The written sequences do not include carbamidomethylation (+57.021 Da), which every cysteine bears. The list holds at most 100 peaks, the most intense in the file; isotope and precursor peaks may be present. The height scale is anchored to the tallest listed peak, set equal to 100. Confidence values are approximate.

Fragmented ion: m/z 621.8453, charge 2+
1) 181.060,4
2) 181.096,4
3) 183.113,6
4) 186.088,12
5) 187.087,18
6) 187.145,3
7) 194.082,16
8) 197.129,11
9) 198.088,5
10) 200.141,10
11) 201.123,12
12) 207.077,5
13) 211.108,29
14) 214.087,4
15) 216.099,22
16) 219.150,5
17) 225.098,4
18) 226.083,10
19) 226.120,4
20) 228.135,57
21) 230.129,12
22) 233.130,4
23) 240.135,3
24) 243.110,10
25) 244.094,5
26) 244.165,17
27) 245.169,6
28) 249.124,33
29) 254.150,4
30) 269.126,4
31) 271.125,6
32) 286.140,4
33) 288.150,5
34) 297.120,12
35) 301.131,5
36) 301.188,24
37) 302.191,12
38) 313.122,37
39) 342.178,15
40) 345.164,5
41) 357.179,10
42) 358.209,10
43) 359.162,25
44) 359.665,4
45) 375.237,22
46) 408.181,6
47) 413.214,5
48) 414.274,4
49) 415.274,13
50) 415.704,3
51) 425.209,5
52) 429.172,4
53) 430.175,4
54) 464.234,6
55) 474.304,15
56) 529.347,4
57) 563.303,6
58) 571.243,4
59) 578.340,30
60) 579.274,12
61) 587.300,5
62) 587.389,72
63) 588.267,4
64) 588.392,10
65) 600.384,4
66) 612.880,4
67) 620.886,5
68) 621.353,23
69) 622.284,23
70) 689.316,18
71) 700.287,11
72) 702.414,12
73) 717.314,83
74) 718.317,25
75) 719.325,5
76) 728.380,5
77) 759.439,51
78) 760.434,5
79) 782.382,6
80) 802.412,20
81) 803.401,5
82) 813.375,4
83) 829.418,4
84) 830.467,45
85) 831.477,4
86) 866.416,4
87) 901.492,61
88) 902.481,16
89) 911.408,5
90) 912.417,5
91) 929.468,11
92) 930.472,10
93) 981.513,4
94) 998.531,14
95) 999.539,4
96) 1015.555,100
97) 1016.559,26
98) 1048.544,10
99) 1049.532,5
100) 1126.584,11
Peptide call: VQNAAGDIVSLR
Chance of being right: 99%
Also possible: none close
Mods: none
Cleavages seen: 8 of 11
Observed mass: 1241.676 Da
Stretches of unproven order: V1-Q2, S10-R12
Peak labels: {"183.113": "internal SL-H2O", "186.088": "internal NA", "200.141": "a(2)", "201.123": "internal SL", "211.108": "b(2)-NH3", "228.135": "b(2)", "243.110": "internal QN", "244.094": "internal AGD", "286.140": "internal GDI", "342.178": "b(3)", "357.179": "internal AGDI", "358.209": "y(3)-NH3", "375.237": "y(3)", "413.214": "b(4)", "474.304": "y(4)", "563.303": "y(11)-H2O^2+", "587.389": "y(5)", "588.392": "y(5) isotope", "702.414": "y(6)", "759.439": "y(7)", "830.467": "y(8)", "831.477": "y(8) isotope", "998.531": "y(10)-NH3", "999.539": "y(10)-NH3 isotope", "1015.555": "y(10)", "1016.559": "y(10) isotope", "1126.584": "y(11)-NH3"}

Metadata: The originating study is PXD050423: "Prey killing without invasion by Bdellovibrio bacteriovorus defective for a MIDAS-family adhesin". Proteomics of empty E. coli prey bdelloplasts left after predation by a Bdellovibrio bacteriovorus mutant lacking the MIDAS adhesin gene bd0875. The aim was to show that predator proteins secreted during failed invasion remain in the dead prey. A single enriched sample was analysed. The sample: organism: Escherichia coli prey with Bdellovibrio bacteriovorus predator; strain: B. bacteriovorus HD100 Δbd0875 on E. coli S17-1; material: empty bdelloplasts enriched by Percoll gradient; genotype: predator deletion of bd0875 (MIDAS adhesin). The enzyme used for digestion was trypsin. Fragmentation: HCD; instrument: Q Exactive.